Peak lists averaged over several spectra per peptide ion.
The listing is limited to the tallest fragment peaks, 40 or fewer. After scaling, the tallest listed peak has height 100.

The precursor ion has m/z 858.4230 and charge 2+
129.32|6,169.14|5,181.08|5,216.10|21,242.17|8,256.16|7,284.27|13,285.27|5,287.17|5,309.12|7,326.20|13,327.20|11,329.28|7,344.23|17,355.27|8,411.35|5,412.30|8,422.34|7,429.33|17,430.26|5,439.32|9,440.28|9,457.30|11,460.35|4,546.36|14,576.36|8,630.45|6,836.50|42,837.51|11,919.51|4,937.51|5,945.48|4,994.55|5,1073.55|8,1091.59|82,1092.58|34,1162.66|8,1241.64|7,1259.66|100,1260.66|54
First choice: SQAGLPAPGTPYGGWEK
Probability: 99%
Next best: -
Modifications: none | Formula: C78H114N20O24 | Theoretical neutral mass: 1714.8315 Da | Explained intensity: 81% | Order taken from the database: S1-Q2, P11-Y12, G13-K17
Annotated peaks: [(129.32, "y1-H2O"), (216.10, "b2"), (287.17, "b3"), (326.20, "b4-H2O"), (344.23, "b4"), (429.33, "a5"), (439.32, "b5-H2O"), (457.30, "b5"), (460.35, "y8-H2O^2+"), (546.36, "y10^2+"), (576.36, "y5"), (630.45, "y12^2+"), (836.50, "y7"), (837.51, "y7 M+1"), (919.51, "y8-H2O"), (937.51, "y8"), (994.55, "y9"), (1073.55, "y10-H2O"), (1091.59, "y10"), (1092.58, "y10 M+1"), (1162.66, "y11"), (1241.64, "y12-H2O"), (1259.66, "y12"), (1260.66, "y12 M+1")]

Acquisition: This one is from Zea mays. Fragmentation method: HCD. The fragment scans are low resolution (about ±0.5 m/z).